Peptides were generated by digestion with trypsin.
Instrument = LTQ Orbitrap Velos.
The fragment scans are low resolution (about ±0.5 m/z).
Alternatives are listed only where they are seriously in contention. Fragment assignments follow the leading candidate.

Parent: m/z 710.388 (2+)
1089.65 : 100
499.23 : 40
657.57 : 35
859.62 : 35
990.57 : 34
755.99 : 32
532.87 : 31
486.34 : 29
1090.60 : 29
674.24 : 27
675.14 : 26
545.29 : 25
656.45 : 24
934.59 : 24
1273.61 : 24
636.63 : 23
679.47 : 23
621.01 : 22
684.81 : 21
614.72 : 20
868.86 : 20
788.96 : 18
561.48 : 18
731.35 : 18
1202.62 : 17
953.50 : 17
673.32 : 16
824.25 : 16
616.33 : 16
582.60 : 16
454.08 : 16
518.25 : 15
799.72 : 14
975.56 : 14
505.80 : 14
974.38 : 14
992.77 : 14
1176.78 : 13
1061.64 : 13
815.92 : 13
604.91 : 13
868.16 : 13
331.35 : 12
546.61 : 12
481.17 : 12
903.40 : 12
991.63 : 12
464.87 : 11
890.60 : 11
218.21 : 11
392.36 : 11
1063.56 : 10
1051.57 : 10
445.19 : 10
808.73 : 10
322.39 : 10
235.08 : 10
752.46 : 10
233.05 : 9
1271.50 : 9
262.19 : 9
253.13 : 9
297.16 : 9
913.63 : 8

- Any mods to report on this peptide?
  No, none to report.

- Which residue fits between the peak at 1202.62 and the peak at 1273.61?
  The match is alanine (A): gap 70.99, residue mass 71.04.

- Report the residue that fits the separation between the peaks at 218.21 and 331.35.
  Measured gap 113.14 versus residue mass 113.08: a match to leucine or isoleucine (L/I).

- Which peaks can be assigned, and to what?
  y2 = 218.21; y3 = 331.35; y5 = 561.48; y8 = 934.59; b4 = 486.34; b7 = 859.62; b8 = 990.57; b9 = 1089.65; b10 = 1202.62; b11 = 1273.61; a9 = 1061.64; b8 13C = 991.63; b9 13C = 1090.60

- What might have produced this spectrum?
  TRIDMLEMVLAK
Confidence: very high
Competing matches: nothing close

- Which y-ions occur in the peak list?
  y2, y3, y5 and y8.

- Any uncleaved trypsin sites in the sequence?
  The sequence shows 1: after R2.

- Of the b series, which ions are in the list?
  b4, b7, b8, b9, b10 and b11.